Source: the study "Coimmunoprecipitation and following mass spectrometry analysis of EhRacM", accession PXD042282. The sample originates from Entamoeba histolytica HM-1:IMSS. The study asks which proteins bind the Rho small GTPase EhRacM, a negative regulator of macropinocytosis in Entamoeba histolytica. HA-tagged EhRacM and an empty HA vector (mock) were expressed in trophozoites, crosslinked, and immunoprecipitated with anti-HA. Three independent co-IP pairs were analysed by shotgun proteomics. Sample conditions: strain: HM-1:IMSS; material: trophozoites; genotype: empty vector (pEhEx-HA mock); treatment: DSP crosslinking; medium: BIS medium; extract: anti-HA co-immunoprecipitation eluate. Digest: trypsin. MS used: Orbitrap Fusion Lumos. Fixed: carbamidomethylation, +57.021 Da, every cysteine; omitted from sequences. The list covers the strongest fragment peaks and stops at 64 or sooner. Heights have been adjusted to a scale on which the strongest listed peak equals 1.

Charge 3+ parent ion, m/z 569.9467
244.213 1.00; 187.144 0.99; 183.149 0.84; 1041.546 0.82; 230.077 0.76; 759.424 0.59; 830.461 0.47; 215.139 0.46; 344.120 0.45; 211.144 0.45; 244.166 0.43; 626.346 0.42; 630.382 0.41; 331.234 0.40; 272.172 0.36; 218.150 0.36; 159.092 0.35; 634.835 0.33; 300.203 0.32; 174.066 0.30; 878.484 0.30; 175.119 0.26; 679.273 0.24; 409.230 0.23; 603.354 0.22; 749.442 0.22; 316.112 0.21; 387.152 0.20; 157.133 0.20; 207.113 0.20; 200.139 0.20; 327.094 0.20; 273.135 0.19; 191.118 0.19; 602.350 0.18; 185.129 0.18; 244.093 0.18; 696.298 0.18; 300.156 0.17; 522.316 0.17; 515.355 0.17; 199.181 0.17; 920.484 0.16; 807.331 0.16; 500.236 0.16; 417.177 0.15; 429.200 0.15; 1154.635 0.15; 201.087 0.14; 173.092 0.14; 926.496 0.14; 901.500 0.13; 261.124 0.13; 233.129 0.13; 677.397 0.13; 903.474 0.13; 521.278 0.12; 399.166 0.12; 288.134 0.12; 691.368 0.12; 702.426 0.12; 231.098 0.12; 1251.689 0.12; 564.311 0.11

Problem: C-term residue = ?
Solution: K, that is, lysine.

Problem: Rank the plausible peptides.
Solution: WTEFDQAAEDAIIAK
P(correct): 0.99

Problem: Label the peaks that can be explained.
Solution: W immonium = 159.092; y2-H2O = 200.139; y2 = 218.150; b2 = 288.134; int(DAI) = 300.156; int(AED) = 316.112; y3 = 331.234; int(AAED) = 387.152; b3-H2O = 399.166; b3 = 417.177; int(EDAI) = 429.200; y5 = 515.355; y6 = 630.382; b5 = 679.273; y7 = 759.424; b6 = 807.331; y8 = 830.461; y9 = 901.500